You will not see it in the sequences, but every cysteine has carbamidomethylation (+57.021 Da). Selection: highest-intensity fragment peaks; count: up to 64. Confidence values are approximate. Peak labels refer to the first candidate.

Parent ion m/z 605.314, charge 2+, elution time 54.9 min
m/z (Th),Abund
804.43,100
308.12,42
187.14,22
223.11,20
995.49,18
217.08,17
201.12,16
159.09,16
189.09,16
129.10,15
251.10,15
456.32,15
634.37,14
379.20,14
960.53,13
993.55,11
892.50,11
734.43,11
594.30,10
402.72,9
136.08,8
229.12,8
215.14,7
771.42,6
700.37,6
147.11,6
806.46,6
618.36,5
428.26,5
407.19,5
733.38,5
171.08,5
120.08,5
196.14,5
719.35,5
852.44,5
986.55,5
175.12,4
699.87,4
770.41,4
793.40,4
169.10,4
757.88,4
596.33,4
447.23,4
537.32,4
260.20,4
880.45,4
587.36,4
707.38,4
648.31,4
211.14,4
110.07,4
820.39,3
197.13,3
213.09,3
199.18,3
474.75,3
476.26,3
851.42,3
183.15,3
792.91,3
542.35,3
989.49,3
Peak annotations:
147.11 y1
260.20 y2
456.32 y4
587.36 y5
734.43 y6
892.50 y8
993.55 y9
217.08 b2
129.10 y1-H2O
189.09 a2
120.08 imm. F
Interpretation: SETSAFMPVLK
Certainty: 99%
Other contenders: nothing close
Monoisotopic mass: 1208.6111 Da
Intensity explained: 19%
Bonds covered: 7 of 10
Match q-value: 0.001
From protein: Protein transport protein Sec31A (SEC31A, O94979)
Location: 1199-1209
Species: Homo sapiens
Measured neutral mass: 1208.613 Da
Order not fixed by the main ion series: S1-E2, S4-A5, P8-V9

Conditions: The biological source of the sample is Homo sapiens. The sample: material: colon biopsy tissue; clinical group: severe ulcerative colitis; treatment: none (no infliximab history). The proteins had been digested by trypsin. Fragmentation: HCD; instrument: Orbitrap Exploris 480.